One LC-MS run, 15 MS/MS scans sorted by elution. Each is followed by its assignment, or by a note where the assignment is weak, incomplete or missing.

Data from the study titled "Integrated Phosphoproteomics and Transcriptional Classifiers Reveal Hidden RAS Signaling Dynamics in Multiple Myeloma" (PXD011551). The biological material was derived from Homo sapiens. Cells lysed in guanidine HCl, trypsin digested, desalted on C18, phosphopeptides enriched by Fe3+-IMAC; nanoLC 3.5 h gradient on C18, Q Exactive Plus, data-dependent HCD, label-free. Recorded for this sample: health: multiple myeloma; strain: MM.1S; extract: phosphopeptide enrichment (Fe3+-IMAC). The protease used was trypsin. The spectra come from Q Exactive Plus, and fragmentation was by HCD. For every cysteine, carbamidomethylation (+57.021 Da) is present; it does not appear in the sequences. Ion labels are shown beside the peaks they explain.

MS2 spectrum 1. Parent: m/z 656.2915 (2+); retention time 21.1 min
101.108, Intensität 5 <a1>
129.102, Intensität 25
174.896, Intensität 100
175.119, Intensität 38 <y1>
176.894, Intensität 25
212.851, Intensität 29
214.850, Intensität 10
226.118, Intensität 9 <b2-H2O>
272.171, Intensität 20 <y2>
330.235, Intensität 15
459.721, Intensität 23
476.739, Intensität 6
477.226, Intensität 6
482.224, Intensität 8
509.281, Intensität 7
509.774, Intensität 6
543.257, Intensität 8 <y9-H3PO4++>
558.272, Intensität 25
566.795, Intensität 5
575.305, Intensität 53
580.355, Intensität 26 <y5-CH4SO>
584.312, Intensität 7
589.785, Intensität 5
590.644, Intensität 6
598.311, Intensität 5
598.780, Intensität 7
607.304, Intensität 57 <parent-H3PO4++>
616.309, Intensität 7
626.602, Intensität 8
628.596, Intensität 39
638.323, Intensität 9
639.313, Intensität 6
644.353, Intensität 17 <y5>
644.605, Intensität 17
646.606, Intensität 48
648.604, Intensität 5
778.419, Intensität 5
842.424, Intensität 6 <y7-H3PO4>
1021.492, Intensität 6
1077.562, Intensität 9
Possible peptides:
* KDQES[Phospho]PKM[Oxidation]PR - 99%
Molecular formula: C50H87N16O21PS
Calculated mass: 1310.5690 Da
Bond coverage: 3 of 9
Order taken from the database: K1-S5, P6-M8

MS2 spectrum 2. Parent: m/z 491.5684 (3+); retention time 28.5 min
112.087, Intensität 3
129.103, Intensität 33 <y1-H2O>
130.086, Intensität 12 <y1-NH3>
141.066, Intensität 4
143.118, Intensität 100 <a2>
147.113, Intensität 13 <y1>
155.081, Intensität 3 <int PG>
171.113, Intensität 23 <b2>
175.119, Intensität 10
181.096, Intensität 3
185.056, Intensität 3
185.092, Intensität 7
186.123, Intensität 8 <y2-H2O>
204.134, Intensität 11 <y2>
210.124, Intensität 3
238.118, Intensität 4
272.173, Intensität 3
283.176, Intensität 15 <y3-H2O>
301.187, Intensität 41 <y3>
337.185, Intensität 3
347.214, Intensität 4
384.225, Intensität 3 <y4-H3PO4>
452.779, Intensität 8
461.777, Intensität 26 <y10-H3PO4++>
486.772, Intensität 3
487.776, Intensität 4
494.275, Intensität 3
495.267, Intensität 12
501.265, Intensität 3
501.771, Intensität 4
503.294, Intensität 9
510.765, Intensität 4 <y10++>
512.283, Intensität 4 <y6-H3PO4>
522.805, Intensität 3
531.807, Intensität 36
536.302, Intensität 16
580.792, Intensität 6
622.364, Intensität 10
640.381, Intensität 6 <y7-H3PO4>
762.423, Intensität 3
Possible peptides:
* AVTT[Phospho]PGKKGAT[Phospho]PGK - 70%
* AVT[Phospho]TPGKKGAT[Phospho]PGK - 25%
The peaks do not settle the modification site.

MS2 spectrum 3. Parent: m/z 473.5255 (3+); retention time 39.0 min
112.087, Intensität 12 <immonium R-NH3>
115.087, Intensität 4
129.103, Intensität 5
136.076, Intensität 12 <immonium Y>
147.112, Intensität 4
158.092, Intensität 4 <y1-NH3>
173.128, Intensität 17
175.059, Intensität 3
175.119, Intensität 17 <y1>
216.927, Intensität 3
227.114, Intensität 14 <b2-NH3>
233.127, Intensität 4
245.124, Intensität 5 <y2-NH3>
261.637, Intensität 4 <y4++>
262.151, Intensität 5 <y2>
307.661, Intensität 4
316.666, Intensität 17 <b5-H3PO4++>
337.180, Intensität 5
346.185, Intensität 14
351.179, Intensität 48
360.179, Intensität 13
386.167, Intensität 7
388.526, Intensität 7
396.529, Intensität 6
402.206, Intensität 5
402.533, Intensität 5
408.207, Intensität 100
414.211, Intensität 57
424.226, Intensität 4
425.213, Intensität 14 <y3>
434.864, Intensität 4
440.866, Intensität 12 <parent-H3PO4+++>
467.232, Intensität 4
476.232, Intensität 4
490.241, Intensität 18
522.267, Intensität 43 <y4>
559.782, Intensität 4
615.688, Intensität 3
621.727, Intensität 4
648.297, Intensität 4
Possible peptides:
* SRYS[Phospho]RS[Phospho]PYSR - 60%
* S[Phospho]RYSRS[Phospho]PYSR - 35%
The peaks do not settle the modification site.

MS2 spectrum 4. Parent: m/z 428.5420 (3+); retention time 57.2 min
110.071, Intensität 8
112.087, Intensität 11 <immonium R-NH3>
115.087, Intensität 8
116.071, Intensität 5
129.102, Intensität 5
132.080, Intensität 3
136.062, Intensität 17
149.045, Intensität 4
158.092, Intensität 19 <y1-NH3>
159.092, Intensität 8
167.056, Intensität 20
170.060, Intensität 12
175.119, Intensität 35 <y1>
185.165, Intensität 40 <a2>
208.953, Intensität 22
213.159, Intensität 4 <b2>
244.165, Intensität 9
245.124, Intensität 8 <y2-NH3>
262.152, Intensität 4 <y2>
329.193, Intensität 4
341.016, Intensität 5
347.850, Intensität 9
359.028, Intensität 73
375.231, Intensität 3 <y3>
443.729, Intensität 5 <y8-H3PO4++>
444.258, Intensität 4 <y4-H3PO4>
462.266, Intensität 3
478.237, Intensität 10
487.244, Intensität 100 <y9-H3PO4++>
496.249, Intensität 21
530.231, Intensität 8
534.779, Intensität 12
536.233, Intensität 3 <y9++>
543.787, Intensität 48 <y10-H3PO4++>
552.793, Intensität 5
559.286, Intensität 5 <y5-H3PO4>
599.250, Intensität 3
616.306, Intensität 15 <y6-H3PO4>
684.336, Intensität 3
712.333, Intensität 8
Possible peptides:
* VLSNRGDS[Phospho]LSR - 90%
* VLS[Phospho]NRGDSLSR - 5%
The peaks do not settle the modification site.
Molecular formula: C48H87N18O21P
Calculated mass: 1282.6031 Da
Bond coverage: 4 of 10
Order taken from the database: V1-L2, S3-S8

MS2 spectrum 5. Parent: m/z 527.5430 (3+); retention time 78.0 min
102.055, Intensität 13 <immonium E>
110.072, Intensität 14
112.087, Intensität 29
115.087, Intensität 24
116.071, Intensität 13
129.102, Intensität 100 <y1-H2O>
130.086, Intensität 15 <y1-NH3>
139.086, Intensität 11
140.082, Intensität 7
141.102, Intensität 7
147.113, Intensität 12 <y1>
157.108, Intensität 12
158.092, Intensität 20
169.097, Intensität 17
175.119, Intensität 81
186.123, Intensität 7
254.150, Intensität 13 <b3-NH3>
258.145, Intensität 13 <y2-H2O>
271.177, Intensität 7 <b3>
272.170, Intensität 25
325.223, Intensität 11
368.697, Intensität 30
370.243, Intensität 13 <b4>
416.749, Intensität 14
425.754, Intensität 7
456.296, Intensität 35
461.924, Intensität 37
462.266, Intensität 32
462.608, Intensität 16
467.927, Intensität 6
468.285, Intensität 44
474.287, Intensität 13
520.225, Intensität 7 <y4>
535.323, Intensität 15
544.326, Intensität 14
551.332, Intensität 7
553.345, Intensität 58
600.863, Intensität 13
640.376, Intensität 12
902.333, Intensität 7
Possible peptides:
* KAAVLS[Phospho]DS[Phospho]EDEEK - 90%
Molecular formula: C58H99N15O32P2
Calculated mass: 1579.6056 Da
Bond coverage: 4 of 12
Order taken from the database: K1-A3, L5-E9, D10-E12

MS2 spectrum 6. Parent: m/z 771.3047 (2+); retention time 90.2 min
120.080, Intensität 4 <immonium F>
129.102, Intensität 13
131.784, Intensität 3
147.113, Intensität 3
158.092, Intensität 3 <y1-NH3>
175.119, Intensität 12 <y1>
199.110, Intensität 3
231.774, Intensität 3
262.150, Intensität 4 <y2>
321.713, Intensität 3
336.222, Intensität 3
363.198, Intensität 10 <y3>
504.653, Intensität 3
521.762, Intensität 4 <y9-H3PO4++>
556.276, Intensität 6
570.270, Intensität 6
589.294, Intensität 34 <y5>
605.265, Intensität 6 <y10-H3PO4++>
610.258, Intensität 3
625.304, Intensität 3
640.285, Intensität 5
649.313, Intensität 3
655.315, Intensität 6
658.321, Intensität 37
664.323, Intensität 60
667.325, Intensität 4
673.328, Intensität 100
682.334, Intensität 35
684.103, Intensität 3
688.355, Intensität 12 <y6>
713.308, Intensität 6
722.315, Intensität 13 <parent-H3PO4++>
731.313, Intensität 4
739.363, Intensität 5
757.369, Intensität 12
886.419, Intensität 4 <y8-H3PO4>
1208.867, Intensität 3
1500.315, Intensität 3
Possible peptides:
* FSS[Phospho]RES[Phospho]VPETSR - 90%
* FS[Phospho]SRES[Phospho]VPETSR - 10%
The peaks do not settle the modification site.
Molecular formula: C57H94N18O28P2
Calculated mass: 1540.5960 Da
Bond coverage: 5 of 11
Order taken from the database: F1-S6, P8-E9

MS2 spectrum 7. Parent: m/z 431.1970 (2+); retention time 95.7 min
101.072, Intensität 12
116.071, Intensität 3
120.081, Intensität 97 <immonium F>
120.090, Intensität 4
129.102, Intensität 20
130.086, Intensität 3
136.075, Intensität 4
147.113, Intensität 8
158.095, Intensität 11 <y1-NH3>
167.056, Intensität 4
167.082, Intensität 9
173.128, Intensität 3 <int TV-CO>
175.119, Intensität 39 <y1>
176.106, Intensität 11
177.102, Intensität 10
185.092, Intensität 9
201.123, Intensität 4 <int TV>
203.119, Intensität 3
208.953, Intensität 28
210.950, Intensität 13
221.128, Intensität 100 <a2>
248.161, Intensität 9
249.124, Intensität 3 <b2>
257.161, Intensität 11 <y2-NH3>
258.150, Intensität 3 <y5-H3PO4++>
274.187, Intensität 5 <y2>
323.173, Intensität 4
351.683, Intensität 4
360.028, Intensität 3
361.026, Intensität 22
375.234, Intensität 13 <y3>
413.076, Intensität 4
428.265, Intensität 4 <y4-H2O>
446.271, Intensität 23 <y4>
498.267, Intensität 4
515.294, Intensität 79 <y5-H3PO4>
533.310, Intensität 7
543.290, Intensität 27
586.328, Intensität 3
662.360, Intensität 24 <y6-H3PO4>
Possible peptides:
* TFS[Phospho]ATVR - 99%
Molecular formula: C34H57N10O14P
Calculated mass: 860.3793 Da
Bond coverage: 5 of 6
Order taken from the database: T1-F2

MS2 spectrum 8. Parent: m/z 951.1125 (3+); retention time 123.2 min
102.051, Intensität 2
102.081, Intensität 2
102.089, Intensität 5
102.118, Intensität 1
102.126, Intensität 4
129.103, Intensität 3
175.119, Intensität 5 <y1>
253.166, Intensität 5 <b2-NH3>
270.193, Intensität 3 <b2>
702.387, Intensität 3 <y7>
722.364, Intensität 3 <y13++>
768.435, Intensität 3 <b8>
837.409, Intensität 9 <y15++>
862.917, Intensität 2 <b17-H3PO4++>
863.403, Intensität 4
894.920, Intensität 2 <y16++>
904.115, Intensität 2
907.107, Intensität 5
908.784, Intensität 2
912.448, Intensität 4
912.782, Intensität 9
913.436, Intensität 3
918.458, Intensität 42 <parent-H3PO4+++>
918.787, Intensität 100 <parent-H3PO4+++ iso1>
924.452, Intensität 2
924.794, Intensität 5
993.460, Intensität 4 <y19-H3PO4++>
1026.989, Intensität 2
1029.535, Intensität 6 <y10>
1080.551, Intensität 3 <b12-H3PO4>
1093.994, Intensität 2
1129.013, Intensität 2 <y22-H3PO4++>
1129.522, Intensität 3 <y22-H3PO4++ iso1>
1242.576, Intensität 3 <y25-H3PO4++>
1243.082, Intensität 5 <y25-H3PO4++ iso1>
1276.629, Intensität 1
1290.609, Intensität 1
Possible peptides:
* LRGAVAAEGAS[Phospho]DTEREEPTESQGLAAR - 90%
Molecular formula: C112H188N37O48P
Calculated mass: 2850.3145 Da
Bond coverage: 8 of 26
Order taken from the database: L1-R2, G3-E8, G9-S11, T13-E14, R15-E17, P18-E20, S21-A26

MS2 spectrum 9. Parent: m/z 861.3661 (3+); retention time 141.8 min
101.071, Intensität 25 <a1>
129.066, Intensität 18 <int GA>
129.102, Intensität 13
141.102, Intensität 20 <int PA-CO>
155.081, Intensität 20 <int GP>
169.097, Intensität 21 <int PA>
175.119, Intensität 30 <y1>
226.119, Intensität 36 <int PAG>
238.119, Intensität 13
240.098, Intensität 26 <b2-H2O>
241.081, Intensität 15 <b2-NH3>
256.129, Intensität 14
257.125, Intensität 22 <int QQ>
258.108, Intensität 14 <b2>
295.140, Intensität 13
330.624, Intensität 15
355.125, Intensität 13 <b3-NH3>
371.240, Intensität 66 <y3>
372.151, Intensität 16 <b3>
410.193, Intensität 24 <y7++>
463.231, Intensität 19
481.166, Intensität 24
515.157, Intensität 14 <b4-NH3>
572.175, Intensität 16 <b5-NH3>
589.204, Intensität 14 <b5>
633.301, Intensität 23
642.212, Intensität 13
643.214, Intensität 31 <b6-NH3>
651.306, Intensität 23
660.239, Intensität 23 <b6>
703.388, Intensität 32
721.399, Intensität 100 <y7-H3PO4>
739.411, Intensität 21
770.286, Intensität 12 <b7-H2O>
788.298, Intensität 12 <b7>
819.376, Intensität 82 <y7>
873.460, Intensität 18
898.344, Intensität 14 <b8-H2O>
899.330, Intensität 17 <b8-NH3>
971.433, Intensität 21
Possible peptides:
* QENCGAQQVPAGPGT[Phospho]STPPSS[Phospho]PVR - 30%
* QENCGAQQVPAGPGTST[Phospho]PPSS[Phospho]PVR - 20%
* QENCGAQQVPAGPGTS[Phospho]TPPSS[Phospho]PVR - 20%
* QENCGAQQVPAGPGT[Phospho]STPPS[Phospho]SPVR - 5%
The peaks do not settle the modification site.

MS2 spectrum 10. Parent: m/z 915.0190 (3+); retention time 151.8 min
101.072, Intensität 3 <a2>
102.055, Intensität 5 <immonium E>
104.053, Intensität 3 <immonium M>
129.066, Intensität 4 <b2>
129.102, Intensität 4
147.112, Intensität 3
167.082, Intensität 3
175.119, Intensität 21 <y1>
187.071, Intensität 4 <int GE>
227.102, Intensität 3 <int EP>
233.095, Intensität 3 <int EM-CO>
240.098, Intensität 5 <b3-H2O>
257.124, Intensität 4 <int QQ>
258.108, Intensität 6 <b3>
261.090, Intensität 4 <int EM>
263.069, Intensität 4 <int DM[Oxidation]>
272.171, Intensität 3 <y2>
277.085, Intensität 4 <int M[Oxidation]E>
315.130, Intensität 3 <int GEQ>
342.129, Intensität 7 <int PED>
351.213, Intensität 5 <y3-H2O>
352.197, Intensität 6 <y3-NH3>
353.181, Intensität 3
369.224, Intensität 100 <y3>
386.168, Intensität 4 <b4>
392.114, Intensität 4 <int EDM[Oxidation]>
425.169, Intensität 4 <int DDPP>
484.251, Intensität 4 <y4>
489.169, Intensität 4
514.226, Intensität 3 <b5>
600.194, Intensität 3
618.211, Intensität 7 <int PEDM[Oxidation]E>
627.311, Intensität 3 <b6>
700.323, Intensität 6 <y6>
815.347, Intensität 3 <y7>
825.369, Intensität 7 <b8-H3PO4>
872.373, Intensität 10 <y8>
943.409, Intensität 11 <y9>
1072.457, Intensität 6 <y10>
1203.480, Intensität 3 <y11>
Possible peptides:
* AGEQQLS[Phospho]EPEDM[Oxidation]EMEAGDTDDPPR - 75%
* AGEQQLS[Phospho]EPEDMEM[Oxidation]EAGDTDDPPR - 20%
The peaks do not settle the modification site.

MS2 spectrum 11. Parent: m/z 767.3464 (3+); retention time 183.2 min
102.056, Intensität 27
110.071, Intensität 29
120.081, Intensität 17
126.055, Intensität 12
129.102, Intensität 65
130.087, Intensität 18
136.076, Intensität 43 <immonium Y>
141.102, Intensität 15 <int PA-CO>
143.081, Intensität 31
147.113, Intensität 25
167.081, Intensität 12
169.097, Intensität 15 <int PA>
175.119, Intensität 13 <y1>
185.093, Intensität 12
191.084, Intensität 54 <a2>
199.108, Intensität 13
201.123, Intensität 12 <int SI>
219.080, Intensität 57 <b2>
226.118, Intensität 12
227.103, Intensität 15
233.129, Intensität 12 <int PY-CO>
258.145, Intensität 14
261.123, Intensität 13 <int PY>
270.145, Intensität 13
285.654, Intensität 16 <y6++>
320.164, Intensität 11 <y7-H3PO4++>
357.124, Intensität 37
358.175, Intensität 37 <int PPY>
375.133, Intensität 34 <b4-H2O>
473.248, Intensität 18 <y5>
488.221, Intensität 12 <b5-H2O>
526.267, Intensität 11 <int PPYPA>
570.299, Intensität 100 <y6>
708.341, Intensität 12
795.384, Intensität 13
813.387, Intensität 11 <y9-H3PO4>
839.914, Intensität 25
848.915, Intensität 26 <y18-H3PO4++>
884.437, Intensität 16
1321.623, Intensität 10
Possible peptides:
* SMSSIPPYPASSLASSS[Phospho]PPGSGR - 50%
* SMSSIPPYPASSLAS[Phospho]SSPPGSGR - 30%
* SMSSIPPYPASSLASS[Phospho]SPPGSGR - 5%
The peaks do not settle the modification site.

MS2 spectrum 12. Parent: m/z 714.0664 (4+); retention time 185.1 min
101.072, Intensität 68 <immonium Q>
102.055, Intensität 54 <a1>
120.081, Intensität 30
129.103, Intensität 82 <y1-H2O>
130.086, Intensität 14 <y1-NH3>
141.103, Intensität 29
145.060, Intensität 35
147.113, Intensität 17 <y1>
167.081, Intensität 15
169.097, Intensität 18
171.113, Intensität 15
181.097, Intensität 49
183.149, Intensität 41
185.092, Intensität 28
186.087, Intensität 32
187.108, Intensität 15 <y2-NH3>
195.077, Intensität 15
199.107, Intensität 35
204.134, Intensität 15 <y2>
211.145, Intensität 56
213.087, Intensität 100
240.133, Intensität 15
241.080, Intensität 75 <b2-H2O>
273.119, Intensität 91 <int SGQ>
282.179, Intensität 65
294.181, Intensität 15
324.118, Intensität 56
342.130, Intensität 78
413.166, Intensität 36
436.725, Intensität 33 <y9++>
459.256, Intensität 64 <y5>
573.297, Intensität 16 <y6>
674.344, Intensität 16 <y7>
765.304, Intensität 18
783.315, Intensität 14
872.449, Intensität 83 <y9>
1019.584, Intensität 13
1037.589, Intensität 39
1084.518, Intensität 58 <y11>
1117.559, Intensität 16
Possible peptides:
* EEGSLS[Phospho]DTEADAVSGQLPDPTTNPSAGK - 30%
* EEGS[Phospho]LSDTEADAVSGQLPDPTTNPSAGK - 25%
* EEGSLSDTEADAVS[Phospho]GQLPDPTTNPSAGK - 20%
* EEGSLSDT[Phospho]EADAVSGQLPDPTTNPSAGK - 10%
The peaks do not settle the modification site.

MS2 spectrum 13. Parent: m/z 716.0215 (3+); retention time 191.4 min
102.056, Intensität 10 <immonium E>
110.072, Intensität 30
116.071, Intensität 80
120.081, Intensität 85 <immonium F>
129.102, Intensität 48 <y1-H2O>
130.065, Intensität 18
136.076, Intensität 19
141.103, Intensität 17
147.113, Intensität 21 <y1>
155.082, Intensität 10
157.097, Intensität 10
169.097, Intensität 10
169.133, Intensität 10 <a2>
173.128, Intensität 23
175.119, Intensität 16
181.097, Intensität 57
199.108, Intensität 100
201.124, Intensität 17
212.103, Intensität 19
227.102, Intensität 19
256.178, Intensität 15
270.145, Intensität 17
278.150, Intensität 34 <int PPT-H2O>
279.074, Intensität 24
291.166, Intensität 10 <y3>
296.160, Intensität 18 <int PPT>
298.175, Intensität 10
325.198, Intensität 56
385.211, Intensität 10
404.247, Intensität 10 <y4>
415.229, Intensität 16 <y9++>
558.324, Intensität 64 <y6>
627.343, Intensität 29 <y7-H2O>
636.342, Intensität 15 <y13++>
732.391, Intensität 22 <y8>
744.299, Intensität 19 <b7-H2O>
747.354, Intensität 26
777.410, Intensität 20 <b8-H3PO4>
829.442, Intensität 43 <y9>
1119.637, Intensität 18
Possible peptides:
* VPAES[Phospho]PTLPPTFPSSPGLGSK - 80%
* VPAESPT[Phospho]LPPTFPSSPGLGSK - 5%
The peaks do not settle the modification site.

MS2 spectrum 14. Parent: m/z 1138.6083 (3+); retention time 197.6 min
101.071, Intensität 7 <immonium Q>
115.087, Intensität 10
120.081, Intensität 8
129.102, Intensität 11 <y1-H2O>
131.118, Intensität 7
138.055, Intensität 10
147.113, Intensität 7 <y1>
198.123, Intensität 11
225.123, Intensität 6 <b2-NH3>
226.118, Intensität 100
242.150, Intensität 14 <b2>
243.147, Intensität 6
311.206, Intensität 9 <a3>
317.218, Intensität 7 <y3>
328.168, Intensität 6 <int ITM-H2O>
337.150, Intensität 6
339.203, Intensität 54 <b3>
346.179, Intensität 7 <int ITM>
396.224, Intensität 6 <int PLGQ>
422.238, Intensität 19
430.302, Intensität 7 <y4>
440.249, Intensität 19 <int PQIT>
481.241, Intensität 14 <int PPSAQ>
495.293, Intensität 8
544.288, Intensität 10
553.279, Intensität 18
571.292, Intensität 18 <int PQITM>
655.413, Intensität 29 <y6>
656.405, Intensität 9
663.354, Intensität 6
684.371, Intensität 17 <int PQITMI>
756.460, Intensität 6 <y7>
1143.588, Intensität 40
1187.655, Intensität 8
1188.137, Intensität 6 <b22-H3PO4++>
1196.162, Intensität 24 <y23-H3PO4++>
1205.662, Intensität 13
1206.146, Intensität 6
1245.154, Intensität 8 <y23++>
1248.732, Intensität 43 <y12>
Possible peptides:
* LQPQITMIPPSAQPPRTQT[Phospho]PPLGQTPQLGLK - 65%
* LQPQITMIPPSAQPPRT[Phospho]QTPPLGQTPQLGLK - 15%
* LQPQITMIPPS[Phospho]AQPPRTQTPPLGQTPQLGLK - 5%
The peaks do not settle the modification site.

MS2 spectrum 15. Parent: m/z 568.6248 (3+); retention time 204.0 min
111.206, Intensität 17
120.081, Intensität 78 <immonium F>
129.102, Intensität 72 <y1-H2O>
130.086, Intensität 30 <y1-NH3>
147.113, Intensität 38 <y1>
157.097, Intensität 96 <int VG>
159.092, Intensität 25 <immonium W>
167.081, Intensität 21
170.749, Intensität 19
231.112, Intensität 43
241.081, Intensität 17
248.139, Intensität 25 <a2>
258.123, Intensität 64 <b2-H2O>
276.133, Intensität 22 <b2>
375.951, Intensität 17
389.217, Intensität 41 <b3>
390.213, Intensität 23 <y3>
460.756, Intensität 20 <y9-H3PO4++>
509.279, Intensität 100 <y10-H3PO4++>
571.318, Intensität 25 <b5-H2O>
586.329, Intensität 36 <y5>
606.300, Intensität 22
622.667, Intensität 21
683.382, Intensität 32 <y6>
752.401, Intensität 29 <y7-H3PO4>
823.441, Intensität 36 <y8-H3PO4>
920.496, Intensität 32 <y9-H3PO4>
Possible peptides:
* QFLISPPAS[Phospho]PPVGWK - 99%
Molecular formula: C79H119N18O22P
Calculated mass: 1702.8484 Da
Bond coverage: 6 of 14
Order taken from the database: Q1-F2, I4-S9, P11-V12, G13-W14